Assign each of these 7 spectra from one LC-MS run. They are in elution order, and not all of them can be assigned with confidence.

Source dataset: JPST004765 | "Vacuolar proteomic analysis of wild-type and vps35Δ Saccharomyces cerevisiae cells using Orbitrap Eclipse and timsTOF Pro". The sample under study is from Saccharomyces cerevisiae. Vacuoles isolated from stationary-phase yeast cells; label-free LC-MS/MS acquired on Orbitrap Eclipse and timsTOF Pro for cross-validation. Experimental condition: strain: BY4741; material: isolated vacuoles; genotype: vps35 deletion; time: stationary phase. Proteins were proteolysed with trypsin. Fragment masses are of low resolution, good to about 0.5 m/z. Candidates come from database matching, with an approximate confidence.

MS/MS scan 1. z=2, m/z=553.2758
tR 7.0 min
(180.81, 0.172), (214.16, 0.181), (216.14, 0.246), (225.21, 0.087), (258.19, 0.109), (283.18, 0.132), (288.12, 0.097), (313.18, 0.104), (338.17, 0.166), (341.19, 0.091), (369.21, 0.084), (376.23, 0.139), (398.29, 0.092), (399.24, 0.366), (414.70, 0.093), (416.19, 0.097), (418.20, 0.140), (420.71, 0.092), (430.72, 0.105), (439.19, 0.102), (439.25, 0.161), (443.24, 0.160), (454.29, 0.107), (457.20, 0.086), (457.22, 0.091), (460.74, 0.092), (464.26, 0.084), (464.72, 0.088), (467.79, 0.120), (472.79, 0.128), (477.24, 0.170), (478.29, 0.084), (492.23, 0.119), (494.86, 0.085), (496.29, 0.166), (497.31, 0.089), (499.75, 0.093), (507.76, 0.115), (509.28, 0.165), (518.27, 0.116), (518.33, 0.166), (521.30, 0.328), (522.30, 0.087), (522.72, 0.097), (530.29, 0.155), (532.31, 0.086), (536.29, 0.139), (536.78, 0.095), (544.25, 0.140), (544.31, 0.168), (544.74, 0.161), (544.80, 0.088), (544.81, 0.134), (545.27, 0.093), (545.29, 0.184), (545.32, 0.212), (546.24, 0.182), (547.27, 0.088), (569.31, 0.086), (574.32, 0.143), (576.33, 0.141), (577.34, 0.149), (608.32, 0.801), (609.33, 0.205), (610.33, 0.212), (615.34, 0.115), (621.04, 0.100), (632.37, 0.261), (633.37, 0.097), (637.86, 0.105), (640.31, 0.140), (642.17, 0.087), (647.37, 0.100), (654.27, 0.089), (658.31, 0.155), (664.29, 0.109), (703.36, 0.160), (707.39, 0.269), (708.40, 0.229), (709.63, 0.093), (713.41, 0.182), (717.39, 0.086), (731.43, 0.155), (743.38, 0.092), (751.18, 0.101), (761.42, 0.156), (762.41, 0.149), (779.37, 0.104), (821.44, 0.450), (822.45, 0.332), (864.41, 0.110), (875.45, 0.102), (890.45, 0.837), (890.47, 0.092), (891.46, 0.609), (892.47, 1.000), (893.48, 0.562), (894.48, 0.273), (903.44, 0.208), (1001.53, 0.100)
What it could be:
  NVANVSGSTEK 99%
Chemical formula: C44H76N14O19; Calculated mass: 1104.5411 Da; Explained intensity: 27%; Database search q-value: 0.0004
Matched peaks: 892.47 is y9, 608.32 is y6, 893.48 is y9 isotope, 821.44 is y8, 399.24 is b4, 521.30 is y5, 707.39 is y7, 609.33 is y6 isotope, 214.16 is b2, 544.31 is p-H2O 2+, 258.19 is y2-H2O, 875.45 is y9-NH3, 522.30 is y5 isotope, 464.26 is y4

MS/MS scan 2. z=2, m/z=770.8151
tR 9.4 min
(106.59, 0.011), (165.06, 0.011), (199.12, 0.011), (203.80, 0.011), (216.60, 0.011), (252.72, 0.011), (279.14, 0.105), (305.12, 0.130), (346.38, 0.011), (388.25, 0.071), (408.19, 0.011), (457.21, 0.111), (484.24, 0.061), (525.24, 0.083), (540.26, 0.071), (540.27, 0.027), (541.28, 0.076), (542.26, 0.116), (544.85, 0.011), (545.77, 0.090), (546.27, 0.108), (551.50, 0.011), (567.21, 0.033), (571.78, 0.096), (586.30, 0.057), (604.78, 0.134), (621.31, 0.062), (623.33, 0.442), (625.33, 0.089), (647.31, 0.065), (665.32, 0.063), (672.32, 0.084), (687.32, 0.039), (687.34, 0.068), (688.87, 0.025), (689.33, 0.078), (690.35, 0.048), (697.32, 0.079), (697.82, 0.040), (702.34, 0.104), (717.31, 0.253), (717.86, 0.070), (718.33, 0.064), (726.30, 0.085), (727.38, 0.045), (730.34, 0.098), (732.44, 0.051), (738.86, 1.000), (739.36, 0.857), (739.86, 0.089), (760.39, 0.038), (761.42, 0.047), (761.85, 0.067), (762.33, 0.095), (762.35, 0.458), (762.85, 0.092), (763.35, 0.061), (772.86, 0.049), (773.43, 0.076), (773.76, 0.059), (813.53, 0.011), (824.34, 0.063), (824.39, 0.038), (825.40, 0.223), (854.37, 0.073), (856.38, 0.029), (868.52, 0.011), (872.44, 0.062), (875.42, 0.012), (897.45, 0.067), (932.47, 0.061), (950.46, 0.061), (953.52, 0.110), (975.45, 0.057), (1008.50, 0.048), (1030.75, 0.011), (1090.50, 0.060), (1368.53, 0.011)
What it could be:
  FTSDEHHFSMM[Oxidation]R 70%
  FTSDEHHFSM[Oxidation]MR 20%
Too few site-determining ions to place the modification firmly.
Matched peaks, assuming the first: 717.31 is b6, 305.12 is y2-NH3, 545.77 is y8 2+, 697.32 is y11 2+, 689.33 is a6, 854.37 is b7, 540.26 is y4, 687.34 is y5, 761.85 is p-H2O 2+, 824.34 is y6, 1090.50 is y8

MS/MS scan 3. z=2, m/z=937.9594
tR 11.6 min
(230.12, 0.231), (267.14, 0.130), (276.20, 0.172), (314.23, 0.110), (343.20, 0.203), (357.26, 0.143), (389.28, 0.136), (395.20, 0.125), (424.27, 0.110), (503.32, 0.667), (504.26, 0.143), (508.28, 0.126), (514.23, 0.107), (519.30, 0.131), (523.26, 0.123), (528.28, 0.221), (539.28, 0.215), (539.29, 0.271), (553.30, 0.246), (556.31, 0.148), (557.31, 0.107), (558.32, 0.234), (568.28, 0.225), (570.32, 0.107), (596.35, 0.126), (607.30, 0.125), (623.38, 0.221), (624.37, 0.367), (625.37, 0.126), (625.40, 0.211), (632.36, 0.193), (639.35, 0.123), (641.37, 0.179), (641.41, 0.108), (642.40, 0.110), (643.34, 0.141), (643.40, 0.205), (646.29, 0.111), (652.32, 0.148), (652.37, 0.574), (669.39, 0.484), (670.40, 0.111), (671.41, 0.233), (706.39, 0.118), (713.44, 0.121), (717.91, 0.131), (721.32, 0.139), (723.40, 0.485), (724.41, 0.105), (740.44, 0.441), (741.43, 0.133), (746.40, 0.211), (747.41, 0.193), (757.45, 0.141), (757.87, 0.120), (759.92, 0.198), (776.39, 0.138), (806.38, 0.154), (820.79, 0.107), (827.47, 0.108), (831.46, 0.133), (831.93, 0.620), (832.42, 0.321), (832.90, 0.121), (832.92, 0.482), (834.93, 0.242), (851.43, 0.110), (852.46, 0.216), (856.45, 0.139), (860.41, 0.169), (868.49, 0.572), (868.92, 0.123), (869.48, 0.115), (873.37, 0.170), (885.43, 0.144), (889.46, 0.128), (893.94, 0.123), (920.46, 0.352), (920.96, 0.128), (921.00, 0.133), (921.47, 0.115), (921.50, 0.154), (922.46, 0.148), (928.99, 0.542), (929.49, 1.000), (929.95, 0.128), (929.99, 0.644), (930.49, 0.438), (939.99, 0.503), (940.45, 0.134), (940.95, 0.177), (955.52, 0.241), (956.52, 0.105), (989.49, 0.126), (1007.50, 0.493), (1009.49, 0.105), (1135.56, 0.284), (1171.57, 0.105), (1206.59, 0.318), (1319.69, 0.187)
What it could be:
  VLDNNLAQSSSNENLEK 99%
Chemical formula: C76H127N23O32; Calculated mass: 1873.9017 Da; Explained intensity: 41%; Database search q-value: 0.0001
Matched peaks: 503.32 is y4, 831.93 is y15 2+, 652.37 is b6-NH3, 868.49 is b8, 928.99 is p-H2O 2+, 1007.50 is y9, 723.40 is b7-NH3, 669.39 is b6, 740.44 is b7, 920.46 is y8, 1206.59 is y11, 1135.56 is y10, 539.29 is b5-NH3, 955.52 is b9, 568.28 is y10 2+, 528.28 is a5, 746.40 is y6, 632.36 is y5, 1319.69 is y12, 641.37 is a6, 276.20 is y2, 556.31 is b5, 504.26 is y4 isotope, 389.28 is y3, 741.43 is b7 isotope, 989.49 is y9-H2O, 670.40 is b6 isotope, 424.27 is b4-H2O, 851.43 is b8-NH3, 724.41 is b7-NH3 isotope, 956.52 is b9 isotope

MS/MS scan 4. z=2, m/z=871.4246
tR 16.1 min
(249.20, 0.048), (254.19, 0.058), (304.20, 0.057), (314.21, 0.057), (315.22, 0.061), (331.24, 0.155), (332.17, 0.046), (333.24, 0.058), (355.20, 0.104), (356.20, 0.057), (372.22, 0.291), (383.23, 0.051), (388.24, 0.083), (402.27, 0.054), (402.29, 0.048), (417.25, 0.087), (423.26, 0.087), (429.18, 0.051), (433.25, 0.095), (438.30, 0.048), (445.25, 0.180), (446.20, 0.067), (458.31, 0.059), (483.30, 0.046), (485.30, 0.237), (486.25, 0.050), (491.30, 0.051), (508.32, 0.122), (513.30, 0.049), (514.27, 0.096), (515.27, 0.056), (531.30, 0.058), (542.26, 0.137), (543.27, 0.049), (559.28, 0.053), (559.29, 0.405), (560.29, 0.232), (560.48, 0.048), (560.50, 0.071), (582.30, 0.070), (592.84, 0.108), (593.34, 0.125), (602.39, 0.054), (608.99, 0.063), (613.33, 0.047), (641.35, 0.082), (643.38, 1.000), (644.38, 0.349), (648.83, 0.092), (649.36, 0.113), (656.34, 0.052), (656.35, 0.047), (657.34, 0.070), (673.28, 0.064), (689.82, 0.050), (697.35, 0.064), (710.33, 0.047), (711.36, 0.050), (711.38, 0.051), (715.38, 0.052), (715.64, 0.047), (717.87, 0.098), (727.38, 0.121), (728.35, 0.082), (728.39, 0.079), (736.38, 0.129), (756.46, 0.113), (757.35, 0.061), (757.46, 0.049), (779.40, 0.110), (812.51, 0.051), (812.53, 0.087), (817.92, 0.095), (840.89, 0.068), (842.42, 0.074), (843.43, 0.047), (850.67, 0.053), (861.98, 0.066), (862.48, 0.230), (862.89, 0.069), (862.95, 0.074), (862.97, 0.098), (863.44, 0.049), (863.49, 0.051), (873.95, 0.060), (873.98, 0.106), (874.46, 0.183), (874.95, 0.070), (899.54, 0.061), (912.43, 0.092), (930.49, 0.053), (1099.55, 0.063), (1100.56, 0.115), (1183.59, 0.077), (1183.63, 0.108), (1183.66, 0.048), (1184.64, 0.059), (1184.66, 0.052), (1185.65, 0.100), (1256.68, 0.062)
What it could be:
  LAEMNPSENIPLEER 99%
Chemical formula: C73H120N20O27S; Calculated mass: 1740.8352 Da; Explained intensity: 35%; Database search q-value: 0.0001
Matched peaks: 643.38 is y5, 559.29 is b5, 644.38 is y5 isotope, 862.48 is p-H2O 2+, 445.25 is b4, 542.26 is b5-NH3, 756.46 is y6, 649.36 is y11 2+, 779.40 is y13 2+, 1183.63 is y10, 433.25 is y3, 417.25 is a4, 446.20 is b4 isotope, 1099.55 is b10, 757.35 is y6 isotope, 531.30 is a5, 304.20 is y2, 314.21 is b3, 656.34 is b6, 543.27 is b5-NH3 isotope

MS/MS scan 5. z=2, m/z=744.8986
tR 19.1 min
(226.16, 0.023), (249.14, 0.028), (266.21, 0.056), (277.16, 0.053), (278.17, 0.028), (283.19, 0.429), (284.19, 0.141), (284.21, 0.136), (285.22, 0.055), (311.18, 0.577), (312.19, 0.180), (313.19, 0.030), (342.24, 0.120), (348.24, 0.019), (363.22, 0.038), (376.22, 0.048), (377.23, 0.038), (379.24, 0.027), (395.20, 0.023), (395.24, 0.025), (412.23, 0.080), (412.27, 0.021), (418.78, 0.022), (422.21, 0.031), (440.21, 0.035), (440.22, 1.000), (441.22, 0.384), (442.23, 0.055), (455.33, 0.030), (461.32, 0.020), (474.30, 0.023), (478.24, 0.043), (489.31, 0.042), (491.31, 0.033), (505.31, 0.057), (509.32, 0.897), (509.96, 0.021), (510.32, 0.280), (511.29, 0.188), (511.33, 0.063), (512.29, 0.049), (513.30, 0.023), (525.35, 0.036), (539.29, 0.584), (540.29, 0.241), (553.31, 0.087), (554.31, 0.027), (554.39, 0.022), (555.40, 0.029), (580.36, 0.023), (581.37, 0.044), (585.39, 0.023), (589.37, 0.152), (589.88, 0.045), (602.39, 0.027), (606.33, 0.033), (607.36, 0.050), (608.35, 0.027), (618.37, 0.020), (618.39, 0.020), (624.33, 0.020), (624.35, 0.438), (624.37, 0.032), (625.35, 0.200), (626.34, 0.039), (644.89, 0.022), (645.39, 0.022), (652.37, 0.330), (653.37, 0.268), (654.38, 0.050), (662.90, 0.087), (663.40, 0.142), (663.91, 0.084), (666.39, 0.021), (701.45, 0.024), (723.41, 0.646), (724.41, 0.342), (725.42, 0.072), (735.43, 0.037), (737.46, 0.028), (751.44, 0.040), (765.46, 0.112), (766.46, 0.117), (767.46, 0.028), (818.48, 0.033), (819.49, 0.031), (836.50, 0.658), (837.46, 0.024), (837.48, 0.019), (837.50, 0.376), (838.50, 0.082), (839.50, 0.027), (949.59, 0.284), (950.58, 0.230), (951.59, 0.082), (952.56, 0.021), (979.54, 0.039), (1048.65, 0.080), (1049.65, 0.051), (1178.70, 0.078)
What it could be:
  DVPQAIQKMAPYK 55%
Matched peaks: 440.22 is b4, 624.35 is b6, 441.22 is b4 isotope, 589.37 is y10 2+, 412.23 is a4, 607.36 is b6-NH3, 478.24 is y4, 735.43 is b7-NH3, 606.33 is b6-H2O, 422.21 is b4-H2O, 737.46 is y6, 461.32 is y4-NH3

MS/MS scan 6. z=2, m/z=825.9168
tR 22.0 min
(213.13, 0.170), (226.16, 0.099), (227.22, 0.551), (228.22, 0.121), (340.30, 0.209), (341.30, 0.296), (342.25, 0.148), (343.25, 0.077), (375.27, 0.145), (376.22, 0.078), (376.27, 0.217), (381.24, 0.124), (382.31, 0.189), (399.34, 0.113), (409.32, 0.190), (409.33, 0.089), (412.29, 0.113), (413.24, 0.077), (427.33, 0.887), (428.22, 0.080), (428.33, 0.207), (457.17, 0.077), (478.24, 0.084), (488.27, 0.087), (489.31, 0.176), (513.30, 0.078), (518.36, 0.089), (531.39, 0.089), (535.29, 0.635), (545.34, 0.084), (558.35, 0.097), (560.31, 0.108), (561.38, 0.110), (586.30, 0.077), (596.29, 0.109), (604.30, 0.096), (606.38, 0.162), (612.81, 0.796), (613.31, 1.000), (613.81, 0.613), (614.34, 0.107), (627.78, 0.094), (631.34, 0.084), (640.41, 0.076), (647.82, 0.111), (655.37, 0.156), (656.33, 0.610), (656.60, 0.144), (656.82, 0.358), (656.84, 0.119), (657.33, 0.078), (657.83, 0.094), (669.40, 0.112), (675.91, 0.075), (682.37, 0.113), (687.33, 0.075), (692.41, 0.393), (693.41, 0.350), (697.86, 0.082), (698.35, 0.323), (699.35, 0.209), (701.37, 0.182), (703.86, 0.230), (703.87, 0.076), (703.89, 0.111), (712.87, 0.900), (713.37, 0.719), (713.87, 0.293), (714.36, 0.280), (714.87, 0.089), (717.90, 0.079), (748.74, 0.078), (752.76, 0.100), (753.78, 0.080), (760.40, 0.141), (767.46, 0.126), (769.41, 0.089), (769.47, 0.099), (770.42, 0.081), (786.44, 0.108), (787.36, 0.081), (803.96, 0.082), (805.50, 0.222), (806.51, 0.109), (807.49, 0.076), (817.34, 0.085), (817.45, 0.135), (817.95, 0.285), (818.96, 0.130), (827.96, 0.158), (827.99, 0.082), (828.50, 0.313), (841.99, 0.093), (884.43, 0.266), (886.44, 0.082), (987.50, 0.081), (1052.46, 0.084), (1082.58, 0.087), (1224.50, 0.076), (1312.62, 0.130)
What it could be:
  LLLSPDQWYC[Carbamidomethyl]IDK 90%
Chemical formula: C76H115N17O22S; Calculated mass: 1649.8123 Da; Explained intensity: 32%; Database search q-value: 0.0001
Matched peaks: 712.87 is y11 2+, 427.33 is b4, 612.81 is y9 2+, 535.29 is y4, 656.33 is y10 2+, 227.22 is b2, 698.35 is y5, 884.43 is y6, 340.30 is b3, 409.32 is b4-H2O, 375.27 is y3, 767.46 is b7, 399.34 is a4, 769.47 is y12 2+, 428.22 is b4 isotope, 703.87 is y11-H2O 2+, 1224.50 is y9

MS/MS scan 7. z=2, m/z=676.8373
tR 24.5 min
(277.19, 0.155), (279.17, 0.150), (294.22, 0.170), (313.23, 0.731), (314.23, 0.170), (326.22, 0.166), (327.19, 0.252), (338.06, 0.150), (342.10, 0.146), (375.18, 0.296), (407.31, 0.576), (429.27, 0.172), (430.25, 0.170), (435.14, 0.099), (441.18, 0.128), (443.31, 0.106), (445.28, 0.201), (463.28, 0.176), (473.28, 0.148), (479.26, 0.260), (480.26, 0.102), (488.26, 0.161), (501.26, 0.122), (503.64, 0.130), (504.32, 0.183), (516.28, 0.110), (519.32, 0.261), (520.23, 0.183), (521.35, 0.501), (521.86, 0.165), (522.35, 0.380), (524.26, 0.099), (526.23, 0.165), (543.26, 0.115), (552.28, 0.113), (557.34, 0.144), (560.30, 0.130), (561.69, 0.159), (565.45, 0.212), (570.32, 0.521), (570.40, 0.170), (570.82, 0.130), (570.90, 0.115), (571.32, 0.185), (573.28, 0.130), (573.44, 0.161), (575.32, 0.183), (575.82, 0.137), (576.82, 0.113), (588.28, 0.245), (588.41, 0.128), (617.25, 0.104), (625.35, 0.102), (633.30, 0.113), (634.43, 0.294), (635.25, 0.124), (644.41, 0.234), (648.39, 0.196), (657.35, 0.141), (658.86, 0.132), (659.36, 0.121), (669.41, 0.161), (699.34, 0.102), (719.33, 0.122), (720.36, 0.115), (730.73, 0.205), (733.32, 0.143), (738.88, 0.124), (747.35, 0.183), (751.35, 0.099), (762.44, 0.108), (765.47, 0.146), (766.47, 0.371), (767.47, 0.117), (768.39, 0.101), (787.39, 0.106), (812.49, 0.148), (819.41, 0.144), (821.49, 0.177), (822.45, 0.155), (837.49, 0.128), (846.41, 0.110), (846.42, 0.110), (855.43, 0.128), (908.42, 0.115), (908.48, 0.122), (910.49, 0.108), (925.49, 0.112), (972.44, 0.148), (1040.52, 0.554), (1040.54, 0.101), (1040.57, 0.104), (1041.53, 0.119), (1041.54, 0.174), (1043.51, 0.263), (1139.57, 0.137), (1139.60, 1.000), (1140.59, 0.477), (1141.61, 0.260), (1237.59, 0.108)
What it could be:
  NVVDC[Carbamidomethyl]MINIFK 99%
Chemical formula: C59H97N15O17S2; Calculated mass: 1351.6628 Da; Explained intensity: 32%; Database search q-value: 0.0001
Matched peaks: 1139.60 is y9, 313.23 is b3, 407.31 is y3, 1040.52 is y8, 570.32 is y9 2+, 521.35 is y4, 1140.59 is y9 isotope, 634.43 is y5, 588.28 is b5, 504.32 is y4-NH3, 294.22 is y2, 277.19 is y2-NH3, 765.47 is y6, 635.25 is y5 isotope, 719.33 is b6, 908.48 is y7-NH3, 925.49 is y7